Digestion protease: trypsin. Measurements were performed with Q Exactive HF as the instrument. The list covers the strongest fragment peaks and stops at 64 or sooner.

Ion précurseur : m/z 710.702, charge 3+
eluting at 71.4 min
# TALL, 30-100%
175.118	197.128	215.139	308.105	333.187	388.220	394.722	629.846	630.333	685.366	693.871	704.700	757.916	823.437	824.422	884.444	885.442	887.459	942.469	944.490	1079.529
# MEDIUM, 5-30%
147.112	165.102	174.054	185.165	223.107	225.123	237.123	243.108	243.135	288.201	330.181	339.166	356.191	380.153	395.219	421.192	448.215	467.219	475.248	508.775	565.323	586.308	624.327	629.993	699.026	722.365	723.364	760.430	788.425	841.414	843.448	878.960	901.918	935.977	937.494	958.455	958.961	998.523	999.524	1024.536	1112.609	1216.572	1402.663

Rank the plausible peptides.
- EINQMKQEILDAIRDSAR, 0.99

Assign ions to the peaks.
{"215.139": "a(2)", "757.916": "y(13)++", "394.722": "y(7)++", "823.437": "y(14)++", "693.871": "y(12)++", "885.442": "y(8)-H2O", "944.490": "y(16)++", "333.187": "y(3)", "175.118": "y(1)", "704.700": "prec-H2O+++", "685.366": "y(12)-NH3++", "629.846": "y(11)++", "887.459": "y(15)++", "586.308": "y(5)-H2O", "243.108": "internal NQ", "935.977": "y(16)-NH3++", "565.323": "y(10)++", "339.166": "b(3)-H2O", "878.960": "y(15)-NH3++", "788.425": "y(7)", "629.993": "y(16)+++", "243.135": "b(2)", "508.775": "y(9)++", "356.191": "internal INQ", "448.215": "y(4)", "225.123": "b(2)-H2O", "999.524": "y(9)-NH3", "998.523": "y(9)-H2O", "1112.609": "y(10)-NH3", "467.219": "b(4)-H2O"}